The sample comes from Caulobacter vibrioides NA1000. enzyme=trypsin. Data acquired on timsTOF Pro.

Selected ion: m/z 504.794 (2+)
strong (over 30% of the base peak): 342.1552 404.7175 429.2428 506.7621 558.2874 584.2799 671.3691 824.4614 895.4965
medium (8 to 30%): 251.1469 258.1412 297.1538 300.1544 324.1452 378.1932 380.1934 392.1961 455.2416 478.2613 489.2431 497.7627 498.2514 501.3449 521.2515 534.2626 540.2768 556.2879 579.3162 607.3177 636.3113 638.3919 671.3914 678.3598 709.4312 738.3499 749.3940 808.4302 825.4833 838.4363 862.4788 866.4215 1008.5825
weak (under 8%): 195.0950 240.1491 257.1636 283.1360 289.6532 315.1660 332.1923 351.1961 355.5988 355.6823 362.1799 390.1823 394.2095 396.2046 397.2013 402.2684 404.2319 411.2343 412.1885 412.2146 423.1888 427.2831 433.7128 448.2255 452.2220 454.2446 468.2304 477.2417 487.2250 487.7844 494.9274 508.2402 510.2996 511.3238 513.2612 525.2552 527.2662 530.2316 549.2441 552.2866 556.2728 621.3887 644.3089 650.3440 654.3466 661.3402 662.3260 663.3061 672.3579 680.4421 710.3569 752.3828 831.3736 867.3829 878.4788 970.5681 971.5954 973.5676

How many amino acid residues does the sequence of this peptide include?
10 residues in total.

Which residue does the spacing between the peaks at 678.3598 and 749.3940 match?
The separation is 71.0342, consistent with alanine (A) at residue mass 71.0371.

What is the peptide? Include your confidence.
LADAHVAALK
ID confidence: firm, 99%
Lower-ranked matches: none in contention

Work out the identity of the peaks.
y(4) (402.2684), y(5) +V (501.3449), y(6) +H (638.3919), y(7) +A (709.4312), y(8) +D (824.4614), y(9) +A (895.4965), b(3) +LAD (300.1544), b(6) +AHV (607.3177), b(7) +A (678.3598), b(8) +A (749.3940), b(9) +L (862.4788), y(9)-NH3 (878.4788), parent (1008.5825)